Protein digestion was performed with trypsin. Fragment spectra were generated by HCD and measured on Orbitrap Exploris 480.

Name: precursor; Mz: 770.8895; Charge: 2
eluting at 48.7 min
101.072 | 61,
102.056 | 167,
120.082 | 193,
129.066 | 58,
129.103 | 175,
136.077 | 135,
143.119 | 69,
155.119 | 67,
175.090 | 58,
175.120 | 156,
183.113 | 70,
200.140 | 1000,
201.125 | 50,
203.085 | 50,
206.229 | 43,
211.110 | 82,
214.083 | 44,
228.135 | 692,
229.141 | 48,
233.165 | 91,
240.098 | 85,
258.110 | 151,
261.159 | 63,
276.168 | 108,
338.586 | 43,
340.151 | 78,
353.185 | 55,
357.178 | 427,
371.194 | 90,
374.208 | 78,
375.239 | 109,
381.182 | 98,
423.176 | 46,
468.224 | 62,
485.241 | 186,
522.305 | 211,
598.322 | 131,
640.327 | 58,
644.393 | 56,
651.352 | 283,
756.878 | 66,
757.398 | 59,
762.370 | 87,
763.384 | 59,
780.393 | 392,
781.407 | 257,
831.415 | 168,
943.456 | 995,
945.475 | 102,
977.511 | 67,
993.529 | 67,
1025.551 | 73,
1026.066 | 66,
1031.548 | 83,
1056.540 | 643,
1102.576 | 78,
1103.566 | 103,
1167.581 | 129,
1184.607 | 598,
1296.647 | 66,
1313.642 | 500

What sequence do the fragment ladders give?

The precursor sits at m/z 770.8895 with charge 2+, so the neutral mass is 1539.764 Da.

y ladder, starting at 19.018 for water plus a proton, read from the C-terminus:
y1 175.120: +156.102 = R
y2 276.168: +101.048 = T
y3 375.239: +99.071 = V
y4 522.305: +147.066 = F
y5 651.352: +129.047 = E
y6 780.393: +129.041 = E
y7 943.456: +163.063 = Y
y8 1056.540: +113.084 = L/I
y9 1184.607: +128.067 = Q
y10 1313.642: +129.035 = E
Final y -> MH+: 227.13 = a mass that would fit A + R, or L/I + N, or Q + V

Take a proton (1.007) as the start and read the b series from the N-terminus:
b2 228.135: +227.128 = a mass that would fit A + R, or L/I + N, or Q + V
b3 357.178: +129.043 = E
b4 485.241: +128.063 = Q
b5 598.322: +113.081 = L/I

Result: [227.128]EQLYEEFVTR, incomplete where a mass is shown. Read L as L or I.

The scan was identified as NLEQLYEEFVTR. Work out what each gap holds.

The gap of 227.128 is NL, calculated 227.127.
Total: 1539.757 Da calculated, 1539.764 Da from the precursor.

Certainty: confident
Fragment ions: 101.072 imm(Q), 102.056 imm(E), 120.082 imm(F), 136.077 imm(Y), 175.120 y(1), 183.113 internal VT-H2O, 200.140 a(2), 201.125 internal VT, 211.110 b(2)-NH3, 228.135 b(2), 229.141 b(2) iso1, 240.098 internal EQ-H2O, 258.110 internal EQ, 276.168 y(2), 340.151 b(3)-NH3, 353.185 internal LEQ-H2O, 357.178 b(3), 371.194 internal LEQ, 375.239 y(3), 485.241 b(4), 522.305 y(4), 598.322 b(5), 651.352 y(5), 762.370 prec-NH3²⁺, 780.393 y(6), 943.456 y(7), 1056.540 y(8), 1167.581 y(9)-NH3, 1184.607 y(9), 1313.642 y(10)